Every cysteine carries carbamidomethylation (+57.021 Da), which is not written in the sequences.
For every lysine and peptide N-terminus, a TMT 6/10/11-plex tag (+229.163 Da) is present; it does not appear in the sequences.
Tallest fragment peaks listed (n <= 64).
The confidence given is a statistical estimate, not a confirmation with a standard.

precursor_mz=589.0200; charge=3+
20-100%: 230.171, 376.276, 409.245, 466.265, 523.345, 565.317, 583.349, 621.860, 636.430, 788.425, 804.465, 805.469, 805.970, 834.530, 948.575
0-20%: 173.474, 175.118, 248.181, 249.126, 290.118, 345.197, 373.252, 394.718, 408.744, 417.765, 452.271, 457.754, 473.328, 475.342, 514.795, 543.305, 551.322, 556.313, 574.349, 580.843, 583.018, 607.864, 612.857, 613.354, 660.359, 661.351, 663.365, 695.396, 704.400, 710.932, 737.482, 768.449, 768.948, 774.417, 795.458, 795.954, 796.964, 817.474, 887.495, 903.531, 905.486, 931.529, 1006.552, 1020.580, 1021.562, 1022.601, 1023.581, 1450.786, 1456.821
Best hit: DKDNPTLFK (prob. 0.99)
Modified residues: only the fixed ones; Formula: C72[13C]12H136N15[15N]3O22; Theoretical neutral mass: 1764.0390 Da; Mass error: -0.5 ppm; Share of listed intensity explained: 52%; From protein: Cullin family profile domain-containing protein (CHLRE_17g734400v5, A0A2K3CR94); Species: Chlamydomonas reinhardtii; Precursor neutral mass: 1764.038 Da
Fragment assignments:
cleaved tag: 230.171
b1: 345.197
y1: 376.276
b3^2+: 409.245
y5^2+: 417.765
b4-17^2+: 457.754
b4^2+: 466.265
b5^2+: 514.795
y2: 523.345
b6-18^2+: 556.313
b6^2+: 565.317
prec-18^3+: 583.018
prec-17^3+: 583.349
b7-18^2+: 612.857
b7-18^2+ isotope: 613.354
b7^2+: 621.860
y3: 636.430
b8^2+: 695.396
y8^2+: 710.932
y4: 737.482
y5: 834.530
a4: 903.531
b4: 931.529
y6: 948.575

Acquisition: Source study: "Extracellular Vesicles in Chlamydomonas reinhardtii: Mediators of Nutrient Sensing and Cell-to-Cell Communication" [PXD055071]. Sampled organism(s): Chlamydomonas reinhardtii. Sample conditions: material: extracellular vesicles from culture medium. The digesting enzyme was trypsin. Which instrument and fragmentation? Orbitrap Fusion and HCD.